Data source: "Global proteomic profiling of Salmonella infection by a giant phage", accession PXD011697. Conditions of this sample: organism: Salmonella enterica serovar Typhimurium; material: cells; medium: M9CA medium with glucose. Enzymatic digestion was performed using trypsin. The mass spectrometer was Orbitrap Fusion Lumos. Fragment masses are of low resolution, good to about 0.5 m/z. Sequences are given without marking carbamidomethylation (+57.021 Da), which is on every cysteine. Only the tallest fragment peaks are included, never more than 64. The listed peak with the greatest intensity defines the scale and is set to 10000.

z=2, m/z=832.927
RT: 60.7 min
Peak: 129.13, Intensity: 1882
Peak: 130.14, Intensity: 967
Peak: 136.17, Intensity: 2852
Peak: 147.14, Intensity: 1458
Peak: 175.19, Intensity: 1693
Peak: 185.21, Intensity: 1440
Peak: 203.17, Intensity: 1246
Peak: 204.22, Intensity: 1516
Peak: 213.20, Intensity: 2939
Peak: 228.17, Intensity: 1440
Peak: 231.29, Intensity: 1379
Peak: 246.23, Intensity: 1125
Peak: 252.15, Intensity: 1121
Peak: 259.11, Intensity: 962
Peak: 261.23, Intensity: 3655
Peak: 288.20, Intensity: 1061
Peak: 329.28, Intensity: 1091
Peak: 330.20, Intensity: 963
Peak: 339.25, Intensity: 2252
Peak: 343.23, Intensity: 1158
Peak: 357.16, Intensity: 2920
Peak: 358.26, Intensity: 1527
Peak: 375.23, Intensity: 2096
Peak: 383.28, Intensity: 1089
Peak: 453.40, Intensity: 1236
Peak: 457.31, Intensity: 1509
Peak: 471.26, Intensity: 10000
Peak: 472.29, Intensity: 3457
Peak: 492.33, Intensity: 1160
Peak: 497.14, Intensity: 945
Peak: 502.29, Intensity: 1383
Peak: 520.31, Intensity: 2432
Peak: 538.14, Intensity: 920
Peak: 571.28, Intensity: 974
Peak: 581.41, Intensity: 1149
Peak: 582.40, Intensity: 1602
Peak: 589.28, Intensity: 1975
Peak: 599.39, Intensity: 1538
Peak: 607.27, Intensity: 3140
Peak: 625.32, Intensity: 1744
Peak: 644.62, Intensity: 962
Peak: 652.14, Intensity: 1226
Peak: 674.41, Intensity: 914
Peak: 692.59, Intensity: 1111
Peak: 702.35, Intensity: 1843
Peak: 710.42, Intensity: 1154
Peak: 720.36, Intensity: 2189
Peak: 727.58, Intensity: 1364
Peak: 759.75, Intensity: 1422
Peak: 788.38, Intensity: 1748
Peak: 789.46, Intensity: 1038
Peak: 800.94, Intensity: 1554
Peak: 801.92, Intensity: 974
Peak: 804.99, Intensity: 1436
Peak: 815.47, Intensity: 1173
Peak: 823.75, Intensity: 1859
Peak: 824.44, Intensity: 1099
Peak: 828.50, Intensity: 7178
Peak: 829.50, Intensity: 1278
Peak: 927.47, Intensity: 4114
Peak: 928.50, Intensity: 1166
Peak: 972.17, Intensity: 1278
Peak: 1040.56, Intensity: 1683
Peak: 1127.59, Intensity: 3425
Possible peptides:
1) [Acetyl]-STGSYSLVTQQPLGGK	likely
Observed mass: 1663.839 Da
Labelled peaks: {"147.14": "y(1)", "204.22": "y(2)", "261.23": "y(3)", "471.26": "y(5)", "599.39": "y(6)", "727.58": "y(7)", "828.50": "y(8)", "927.47": "y(9)", "1040.56": "y(10)", "1127.59": "y(11)", "288.20": "b(3)", "375.23": "b(4)", "538.14": "b(5)", "625.32": "b(6)", "129.13": "y(1)-18", "453.40": "y(5)-18", "581.41": "y(6)-18", "582.40": "y(6)-17", "213.20": "b(2)-18", "357.16": "b(4)-18", "520.31": "b(5)-18", "607.27": "b(6)-18", "720.36": "b(7)-18", "203.17": "a(2)", "710.42": "y(7)-17 or a(7)", "136.17": "imm Y", "472.29": "y(5) iso1", "829.50": "y(8) iso1", "928.50": "y(9) iso1"}